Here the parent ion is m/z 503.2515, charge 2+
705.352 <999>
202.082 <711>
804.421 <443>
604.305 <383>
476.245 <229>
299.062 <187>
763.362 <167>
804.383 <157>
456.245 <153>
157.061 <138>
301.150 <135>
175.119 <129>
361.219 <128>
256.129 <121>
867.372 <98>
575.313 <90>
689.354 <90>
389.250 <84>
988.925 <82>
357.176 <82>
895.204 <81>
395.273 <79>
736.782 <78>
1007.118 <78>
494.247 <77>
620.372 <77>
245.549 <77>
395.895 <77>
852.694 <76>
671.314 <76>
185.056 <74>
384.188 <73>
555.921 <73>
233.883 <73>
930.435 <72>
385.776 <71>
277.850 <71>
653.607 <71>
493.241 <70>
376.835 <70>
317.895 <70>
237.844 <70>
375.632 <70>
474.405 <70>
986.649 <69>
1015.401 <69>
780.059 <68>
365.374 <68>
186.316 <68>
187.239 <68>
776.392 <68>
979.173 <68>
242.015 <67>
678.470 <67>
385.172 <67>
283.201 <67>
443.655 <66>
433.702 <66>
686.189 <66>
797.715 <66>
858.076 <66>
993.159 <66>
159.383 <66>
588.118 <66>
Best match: SNVTQDSVR - 0.99
Modifications: none; Theoretical neutral mass: 1004.4887 Da; Share of listed intensity explained: 45%; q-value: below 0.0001; From protein: Phosphodiesterase (CHLRE_07g342350v5, A0A2K3DKM3); Order taken from the database: S1-N2, S7-V8
Matched peaks: 175.119 = y1+ +R, 361.219 = y3+ +SV, 476.245 = y4+ +D, 604.305 = y5+ +Q, 705.352 = y6+ +T, 804.421 = y7+ +V, 202.082 = b2+ +SN, 301.150 = b3+ +V, 185.056 = b2-NH3+, 384.188 = b4-H2O+, 385.172 = b4-NH3+, 494.247 = parent-H2O++

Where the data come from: Species sampled: Chlamydomonas reinhardtii. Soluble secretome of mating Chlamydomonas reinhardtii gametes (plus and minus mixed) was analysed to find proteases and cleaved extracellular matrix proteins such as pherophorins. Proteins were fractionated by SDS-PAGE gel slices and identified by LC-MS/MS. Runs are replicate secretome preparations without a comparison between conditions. Conditions of this sample: material: soluble secretome of mating gametes; extract: SDS-PAGE gel slice, tryptic digest. Proteins were subjected to digestion with trypsin. Note that the instrument was Orbitrap Fusion.